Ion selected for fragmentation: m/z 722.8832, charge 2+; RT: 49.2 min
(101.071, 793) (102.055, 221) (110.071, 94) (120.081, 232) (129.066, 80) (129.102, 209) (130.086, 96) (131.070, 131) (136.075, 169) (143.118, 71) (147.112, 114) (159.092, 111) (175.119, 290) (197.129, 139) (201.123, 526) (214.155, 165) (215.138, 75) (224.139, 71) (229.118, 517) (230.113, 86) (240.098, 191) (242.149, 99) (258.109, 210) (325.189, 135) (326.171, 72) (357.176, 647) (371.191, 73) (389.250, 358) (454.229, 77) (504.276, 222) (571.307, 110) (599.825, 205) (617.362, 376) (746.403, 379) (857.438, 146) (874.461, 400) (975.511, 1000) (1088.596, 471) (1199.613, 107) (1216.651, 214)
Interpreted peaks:
* 175.119 = y1
* 389.250 = y3
* 504.276 = y4
* 617.362 = y5
* 746.403 = y6
* 874.461 = y7
* 975.511 = y8
* 1088.596 = y9
* 1216.651 = y10
* 229.118 = b2
* 357.176 = b3
* 571.307 = b5
* 857.438 = y7-NH3
* 599.825 = y10-H2O++
* 201.123 = a2
* 197.129 = int(LT-H2O)
* 214.155 = int(QL-CO)
* 215.138 = int(LT)
* 230.113 = int(TQ)
* 240.098 = int(EQ-H2O)
* 242.149 = int(QL)
* 258.109 = int(EQ)
* 371.191 = int(EQL)
* 101.071 = imm Q
* 102.055 = imm E
Call: VEQLTQELDTLR (high)
Monoisotopic mass: 1443.7569 Da
Bond coverage: 9 of 11
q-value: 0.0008
Source protein: CCAAT/enhancer-binding protein epsilon (CEBPE, Q15744)
Protein positions: 250-261
Species: Homo sapiens
Measured neutral mass: 1443.752 Da
Order not shown by the fragments: V1-E2, T10-L11

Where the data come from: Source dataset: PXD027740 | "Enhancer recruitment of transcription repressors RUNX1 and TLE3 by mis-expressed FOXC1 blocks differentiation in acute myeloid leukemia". Sampled organism(s): Homo sapiens. The study asks how mis-expressed FOXC1 blocks monocyte/macrophage differentiation in acute myeloid leukemia. RIME (rapid immunoprecipitation mass spectrometry of endogenous protein) with a FOXC1 antibody versus an IgG isotype control was used to identify FOXC1 chromatin-associated interaction partners in the Fujioka AML cell line and in primary AML cells. The sample: clinical group: acute myeloid leukemia; treatment: FOXC1 antibody pull-down; extract: RIME immunoprecipitate. The protease used was trypsin. For these measurements the instrument was Q Exactive and fragmentation was done by HCD.